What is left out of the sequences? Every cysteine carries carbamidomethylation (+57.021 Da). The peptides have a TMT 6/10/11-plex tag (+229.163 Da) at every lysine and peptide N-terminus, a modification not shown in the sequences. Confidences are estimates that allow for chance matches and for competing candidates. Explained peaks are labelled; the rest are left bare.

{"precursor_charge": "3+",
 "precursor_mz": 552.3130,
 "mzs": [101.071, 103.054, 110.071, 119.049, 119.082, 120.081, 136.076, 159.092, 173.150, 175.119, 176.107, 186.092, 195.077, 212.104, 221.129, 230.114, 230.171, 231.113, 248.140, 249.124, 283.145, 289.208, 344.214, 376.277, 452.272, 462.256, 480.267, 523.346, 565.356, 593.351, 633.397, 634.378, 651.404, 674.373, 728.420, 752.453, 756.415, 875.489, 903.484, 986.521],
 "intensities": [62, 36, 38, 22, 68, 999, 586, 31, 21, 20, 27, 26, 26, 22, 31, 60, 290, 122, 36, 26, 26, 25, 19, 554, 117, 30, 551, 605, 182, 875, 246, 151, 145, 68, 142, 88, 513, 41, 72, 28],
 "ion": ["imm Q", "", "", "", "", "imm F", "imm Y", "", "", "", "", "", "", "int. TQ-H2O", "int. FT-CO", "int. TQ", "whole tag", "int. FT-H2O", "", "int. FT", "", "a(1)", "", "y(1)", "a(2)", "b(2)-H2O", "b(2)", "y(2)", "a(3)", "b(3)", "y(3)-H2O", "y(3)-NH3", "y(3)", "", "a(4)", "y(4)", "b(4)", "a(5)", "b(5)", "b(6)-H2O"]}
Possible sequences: {"SYLYFTQFK": "very strong"}
Monoisotopic mass: 1653.9172 Da; Explained intensity: 93%; Backbone bonds with an ion: 7 of 8; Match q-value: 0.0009; Protein match: Myeloid-derived growth factor (MYDGF, Q969H8); Position in protein: 101-109; Species: Homo sapiens; Residues whose order the peaks leave open: S1-Y2

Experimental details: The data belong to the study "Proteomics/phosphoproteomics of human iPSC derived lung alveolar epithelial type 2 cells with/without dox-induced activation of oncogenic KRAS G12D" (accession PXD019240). Biological source: Homo sapiens. Protease used: trypsin. The spectra were recorded on Q Exactive HF-X. Fragments with a clear isotope pattern were recalculated as singly charged ions.